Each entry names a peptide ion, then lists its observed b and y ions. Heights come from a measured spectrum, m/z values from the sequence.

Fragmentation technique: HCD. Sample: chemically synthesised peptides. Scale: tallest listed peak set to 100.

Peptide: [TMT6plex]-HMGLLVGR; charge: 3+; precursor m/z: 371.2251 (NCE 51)
175.12 62 y1
184.12 14 b1++
232.14 23 y2
331.21 22 y3
367.23 100 b1
444.29 7 y4
498.27 7 b2
555.29 7 b3
557.38 2 y5

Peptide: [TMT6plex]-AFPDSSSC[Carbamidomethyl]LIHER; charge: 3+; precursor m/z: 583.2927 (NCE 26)
175.12 24 y1
221.11 18 y3++
277.66 16 y4++
301.21 6 b1
304.16 37 y2
334.20 11 y5++
414.21 26 y6++
441.22 100 y3
448.28 47 b2
457.73 40 y7++
501.25 26 y8++
544.76 53 y9++
554.30 95 y4
650.80 6 y11++
660.36 71 b4
667.39 52 y5
722.86 13 b11++
724.34 5 y12++
747.39 31 b5
787.38 14 b12++
827.42 42 y6
834.42 24 b6
914.45 27 y7
921.45 18 b7
1001.48 9 y8
1081.48 15 b8
1088.52 4 y9
1194.57 10 b9
1307.65 6 b10

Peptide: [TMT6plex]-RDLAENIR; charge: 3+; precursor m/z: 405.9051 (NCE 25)
175.12 51 y1
193.64 9 b1++
251.15 81 b2++
288.20 8 y2
301.67 3 y5++
307.69 7 b3++
343.21 6 b4++
402.25 34 y3
407.73 31 b5++
464.76 100 b6++
501.30 1 b2
521.30 33 b7++
531.29 65 y4
602.33 31 y5
715.41 37 y6
814.46 4 b5
830.44 5 y7
928.50 13 b6

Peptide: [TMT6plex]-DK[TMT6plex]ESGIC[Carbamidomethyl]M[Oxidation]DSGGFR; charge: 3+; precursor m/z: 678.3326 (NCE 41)
175.12 31 y1
322.19 3 y2
345.20 23 b1
351.73 5 b2++
379.21 3 y3
416.25 19 b3++
436.23 11 y4
459.77 15 b4++
488.28 46 b5++
523.26 100 y5
544.82 31 b6++
624.84 19 b7++
638.29 15 y6
702.46 1 b2
755.87 2 b9++
827.89 1 b11++
831.50 3 b3
856.41 1 b12++
918.53 2 b4
975.55 7 b5
1088.64 3 b6

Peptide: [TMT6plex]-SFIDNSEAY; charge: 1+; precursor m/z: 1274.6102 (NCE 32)
317.20 25 b1
464.27 55 b2
577.35 32 b3
692.38 100 b4
806.42 32 b5
893.46 25 b6
1022.50 45 b7
1093.54 22 b8

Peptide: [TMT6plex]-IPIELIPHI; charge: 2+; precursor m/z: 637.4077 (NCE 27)
269.16 6 y2
343.25 16 b1
366.21 100 y3
479.30 1 y4
571.86 19 b8++
592.38 1 y5
682.43 7 b4
795.52 17 b5
908.60 81 b6
931.56 5 y8

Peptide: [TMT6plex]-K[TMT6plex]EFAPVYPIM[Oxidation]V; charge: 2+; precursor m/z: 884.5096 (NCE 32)
265.12 64 y2
378.21 7 y3
475.26 65 y4
516.32 11 b5++
565.85 56 b6++
587.43 6 b1
638.32 18 y5
647.38 100 b7++
695.91 15 b8++
716.47 8 b2
752.45 24 b9++
825.97 5 b10++
834.44 3 y7
863.54 13 b3
934.58 39 b4
1031.63 4 b5
1130.70 33 b6
1293.76 51 b7
1503.90 4 b9

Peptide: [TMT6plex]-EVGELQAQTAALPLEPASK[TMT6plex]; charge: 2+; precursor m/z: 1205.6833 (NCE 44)
359.21 84 b1
376.28 24 y1
458.28 33 b2
463.31 28 y2
515.30 34 b3
534.34 8 y3
631.40 68 y4
644.35 100 b4
757.43 39 b5
760.44 8 y5
873.52 1 y6
885.49 42 b6
956.53 18 b7
970.58 12 y7
1083.66 1 y8
1084.58 10 b8
1185.63 5 b9
1256.67 4 b10
1327.71 3 b11

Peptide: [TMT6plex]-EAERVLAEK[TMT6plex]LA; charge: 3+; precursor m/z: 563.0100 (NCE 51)
203.14 3 y2
358.20 38 b4++
359.21 100 b1
407.73 5 b5++
430.25 93 b2
464.28 7 b6++
499.80 5 b7++
559.29 95 b3
560.40 21 y3
564.32 15 b8++
689.44 20 y4
715.39 7 b4
760.48 25 y5
814.46 7 b5
873.56 11 y6
927.55 3 b6
972.63 3 y7
1127.63 11 b8

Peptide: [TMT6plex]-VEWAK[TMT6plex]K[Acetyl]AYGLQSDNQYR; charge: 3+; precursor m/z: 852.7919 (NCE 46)
175.12 74 y1
329.24 71 b1
338.18 19 y2
458.28 100 b2
466.24 9 y3
536.83 16 b5++
580.28 77 y4
621.88 23 b6++
644.36 29 b3
657.40 17 b7++
695.31 4 y5
715.40 21 b4
738.93 7 b8++
767.45 10 b9++
782.34 7 y6
910.40 3 y7
931.53 2 b12++
1080.51 8 y9
1243.57 4 y10
1314.61 5 y11
1484.71 2 y12

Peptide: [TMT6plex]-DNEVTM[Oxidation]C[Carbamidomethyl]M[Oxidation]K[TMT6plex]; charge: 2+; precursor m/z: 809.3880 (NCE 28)
345.20 100 b1
376.28 36 y1
459.24 17 b2
523.31 13 y2
588.28 70 b3
683.34 25 y3
687.35 77 b4
788.40 37 b5
830.38 18 y4
931.42 33 y5
935.43 11 b6
1030.49 24 y6
1273.58 20 y8

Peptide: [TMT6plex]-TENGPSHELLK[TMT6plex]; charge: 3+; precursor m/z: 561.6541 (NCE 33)
331.22 2 b1
376.28 48 y1
434.78 22 y5++
460.26 8 b2
476.74 47 b7++
489.36 62 y2
526.82 2 y7++
541.26 100 b8++
555.33 6 y8++
574.30 8 b3
597.80 29 b9++
602.44 74 y3
612.35 3 y9++
631.32 28 b4
654.34 6 b10++
676.87 1 y10++
728.38 3 b5
731.49 48 y4
815.41 44 b6
868.55 5 y5
952.47 1 b7
955.58 3 y6

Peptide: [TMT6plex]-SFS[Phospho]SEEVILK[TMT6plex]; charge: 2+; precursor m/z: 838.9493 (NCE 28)
317.20 25 b1
376.28 100 y1
464.27 24 b2
489.36 73 y2
602.44 55 y3
631.27 11 b3
701.51 39 y4
847.34 23 b5
959.60 7 y6
976.39 18 b6
1046.63 61 y7
1075.45 25 b7
1188.54 21 b8
1301.62 18 b9

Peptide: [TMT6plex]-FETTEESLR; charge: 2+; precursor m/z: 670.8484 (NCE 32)
175.12 100 y1
288.20 11 y2
375.24 64 y3
377.24 35 b1
504.28 41 y4
506.28 35 b2
607.33 15 b3
633.32 5 y5
708.38 20 b4
734.37 9 y6
835.42 24 y7
837.42 42 b5
964.46 19 y8
966.46 36 b6
1053.49 26 b7